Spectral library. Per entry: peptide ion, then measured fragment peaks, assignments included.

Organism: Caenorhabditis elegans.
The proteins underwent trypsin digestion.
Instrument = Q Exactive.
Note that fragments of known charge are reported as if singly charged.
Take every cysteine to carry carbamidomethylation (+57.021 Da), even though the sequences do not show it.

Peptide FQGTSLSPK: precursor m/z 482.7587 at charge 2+
143.082 21
143.118 19
147.113 211 y1
153.066 22
157.096 31
158.092 69
165.102 566
170.092 168
173.128 999
175.119 372
183.112 29
185.092 27
186.092 29
201.123 280
207.112 32
213.087 35
216.097 19
218.096 124
219.149 49
223.156 30
225.098 19
226.154 74 y2-H2O
229.117 39
234.145 40
235.120 41
242.081 104
244.165 483 y2
259.107 143 b2-NH3
276.134 140 b2
288.203 97
304.162 21
318.119 33
331.197 333 y3
339.126 39
357.247 25
360.200 26
399.212 27
422.164 26
440.175 48
448.207 35
455.208 23
459.265 123
477.183 20
525.267 29
531.315 57 y5
566.265 33
588.307 91
599.291 42
632.357 37 y6
638.360 25
649.277 130
650.282 191
671.370 57 y7-H2O
689.384 853 y7
718.370 51
719.352 469
734.350 26
762.363 56
763.362 370
799.427 111 y8-H2O
800.414 194 y8-NH3
817.440 54 y8
860.363 23
964.517 93
Confidence: high, 99%